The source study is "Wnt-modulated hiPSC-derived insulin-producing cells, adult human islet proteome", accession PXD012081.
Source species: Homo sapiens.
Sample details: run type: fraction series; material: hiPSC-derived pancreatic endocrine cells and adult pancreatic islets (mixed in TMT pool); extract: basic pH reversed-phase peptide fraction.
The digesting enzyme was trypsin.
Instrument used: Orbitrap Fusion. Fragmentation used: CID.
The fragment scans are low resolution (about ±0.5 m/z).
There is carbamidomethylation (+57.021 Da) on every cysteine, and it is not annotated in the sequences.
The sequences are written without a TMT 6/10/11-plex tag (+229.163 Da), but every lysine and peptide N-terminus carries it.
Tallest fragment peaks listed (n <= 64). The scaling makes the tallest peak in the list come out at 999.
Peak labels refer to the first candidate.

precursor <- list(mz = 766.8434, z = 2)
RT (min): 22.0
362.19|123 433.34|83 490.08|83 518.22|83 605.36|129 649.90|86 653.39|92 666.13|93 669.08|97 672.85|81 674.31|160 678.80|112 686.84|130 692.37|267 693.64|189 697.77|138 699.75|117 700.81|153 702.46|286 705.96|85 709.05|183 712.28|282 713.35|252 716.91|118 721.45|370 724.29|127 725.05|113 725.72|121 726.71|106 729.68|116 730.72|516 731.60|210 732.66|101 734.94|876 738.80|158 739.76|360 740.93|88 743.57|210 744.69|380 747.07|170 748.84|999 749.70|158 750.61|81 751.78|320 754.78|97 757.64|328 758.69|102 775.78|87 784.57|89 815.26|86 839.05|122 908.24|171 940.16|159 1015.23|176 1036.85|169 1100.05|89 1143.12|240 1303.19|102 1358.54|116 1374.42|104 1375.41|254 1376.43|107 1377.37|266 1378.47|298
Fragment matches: y9 (1015.23); b3 +CGA (518.22); b4 +S (605.36); b5 +S (692.37); b7 +FT (940.16); b11 (1358.54); b5-H2O (674.31); a1 (362.19); a3 (490.08); precursor-H2O 2+ (757.64)
ID: CGASSFTCSNGR, 0.90
Modifications: only the fixed ones
Elemental formula: C57[13C]4H98N19[15N]O22S2
Calculated monoisotopic mass: 1531.6711 Da
Precursor mass error: +0.8 ppm
From protein: Low-density lipoprotein receptor-related protein 2 (LRP2, P98164)
Location: 2700-2711
Protein's organism: Homo sapiens
Measured neutral mass: 1531.672 Da